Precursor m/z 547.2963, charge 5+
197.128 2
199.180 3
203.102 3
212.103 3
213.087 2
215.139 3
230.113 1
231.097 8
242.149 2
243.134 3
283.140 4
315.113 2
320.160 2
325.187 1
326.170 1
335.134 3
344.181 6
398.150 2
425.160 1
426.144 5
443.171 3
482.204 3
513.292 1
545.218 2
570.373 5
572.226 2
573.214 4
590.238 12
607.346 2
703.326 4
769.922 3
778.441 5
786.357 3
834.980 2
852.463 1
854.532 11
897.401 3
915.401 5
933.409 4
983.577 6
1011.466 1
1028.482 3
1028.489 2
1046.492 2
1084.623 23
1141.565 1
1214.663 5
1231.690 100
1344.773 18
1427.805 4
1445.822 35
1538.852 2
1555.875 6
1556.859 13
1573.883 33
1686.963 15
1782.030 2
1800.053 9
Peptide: QGPC[+57.0215]FLTELIQTIFTEQRPK[+57.0215]IR
How sure: medium
Next best: n/a
Measured neutral mass: 2731.445 Da
Assigned peaks:
197.128 2 LT-H2O internal
199.180 3 n/a
203.102 3 TE-CO internal
212.103 3 QT-H2O internal
213.087 2 TE-H2O internal
215.139 3 LT internal
230.113 1 QT internal
231.097 8 TE internal
242.149 2 IQ internal
243.134 3 EL internal
283.140 4 b(3)
315.113 2 GPC[+57.0215] internal
320.160 2 n/a
325.187 1 n/a
326.170 1 LTE-H2O internal
335.134 3 n/a
344.181 6 LTE internal
398.150 2 n/a
425.160 1 b(4)-H2O
426.144 5 b(4)-NH3
443.171 3 b(4)
482.204 3 n/a
513.292 1 n/a
545.218 2 n/a
570.373 5 y(4)
572.226 2 b(5)-H2O
573.214 4 b(5)-NH3
590.238 12 b(5)
607.346 2 y(9)-H2O²⁺
703.326 4 b(6)
769.922 3 n/a
778.441 5 y(12)-H2O²⁺
786.357 3 b(7)-H2O
834.980 2 y(13)-H2O²⁺
852.463 1 n/a
854.532 11 y(6)
897.401 3 n/a
915.401 5 b(8)-H2O
933.409 4 b(8)
983.577 6 y(7)
1011.466 1 n/a
1028.482 3 n/a
1028.489 2 b(9)-H2O
1046.492 2 b(9)
1084.623 23 y(8)
1141.565 1 b(10)-H2O
1214.663 5 y(9)-NH3
1231.690 100 y(9)
1344.773 18 y(10)
1427.805 4 y(11)-H2O
1445.822 35 y(11)
1538.852 2 n/a
1555.875 6 y(12)-H2O
1556.859 13 y(12)-NH3
1573.883 33 y(12)
1686.963 15 y(13)
1782.030 2 y(14)-H2O
1800.053 9 y(14)

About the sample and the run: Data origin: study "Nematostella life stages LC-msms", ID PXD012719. Source species: Nematostella vectensis. Protease for the digest: trypsin. Analysis was carried out on Q Exactive. Multiply charged fragments may be listed at their singly charged m/z, since the data were charge-deconvoluted.